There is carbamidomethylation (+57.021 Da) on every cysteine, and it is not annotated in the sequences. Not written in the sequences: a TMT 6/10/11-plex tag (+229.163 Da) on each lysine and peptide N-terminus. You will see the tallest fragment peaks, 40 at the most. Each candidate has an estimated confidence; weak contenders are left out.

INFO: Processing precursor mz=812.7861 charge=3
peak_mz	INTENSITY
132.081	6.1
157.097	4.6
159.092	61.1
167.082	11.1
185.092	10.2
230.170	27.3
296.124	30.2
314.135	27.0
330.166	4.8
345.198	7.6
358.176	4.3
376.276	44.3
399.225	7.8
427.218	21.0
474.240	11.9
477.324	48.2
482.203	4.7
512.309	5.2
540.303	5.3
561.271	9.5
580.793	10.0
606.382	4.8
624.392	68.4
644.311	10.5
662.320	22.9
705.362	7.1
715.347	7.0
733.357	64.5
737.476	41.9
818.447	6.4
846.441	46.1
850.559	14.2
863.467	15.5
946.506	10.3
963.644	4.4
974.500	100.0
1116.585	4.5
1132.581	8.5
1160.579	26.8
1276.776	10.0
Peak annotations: 376.276 (y1 +K), 477.324 (y2 +T), 624.392 (y3 +F), 737.476 (y4 +I), 850.559 (y5 +L), 963.644 (y6 +L), 1276.776 (y9 +PSE), 345.198 (b1 +D), 474.240 (b2 +E), 561.271 (b3 +S), 662.320 (b4 +T), 733.357 (b5 +A), 846.441 (b6 +L), 974.500 (b7 +Q), 1160.579 (b8 +W), 606.382 (y3-H2O), 644.311 (b4-H2O), 715.347 (b5-H2O), 705.362 (a5), 818.447 (a6), 946.506 (a7), 1132.581 (a8), 157.097 (int PS-CO), 167.082 (int PS-H2O), 185.092 (int PS), 296.124 (int PSE-H2O), 314.135 (int PSE), 330.166 (int SEL), 427.218 (int PSEL), 540.303 (int PSELL), 159.092 (immonium W), 230.170 (cleaved tag)
Call: DESTALQWPSELLIFTK
Confidence: 99%
Formula: C107[13C]8H180N22[15N]2O33 | Calculated mass: 2435.3354 Da | Precursor error: +0.5 ppm | From protein: G patch domain-containing protein 8 (GPATCH8, Q9UKJ3) | Order not fixed by the main ion series: P9-E11

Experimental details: The material is from Homo sapiens. Experimental condition: material: lung tissue; clinical group: never-smoker lung adenocarcinoma without EGFR or ALK alteration; extract: tryptic peptides, high-pH reversed-phase fraction, global proteome; fraction: 6. Enzymatic digestion was performed using trypsin. These are HCD spectra acquired on Q Exactive.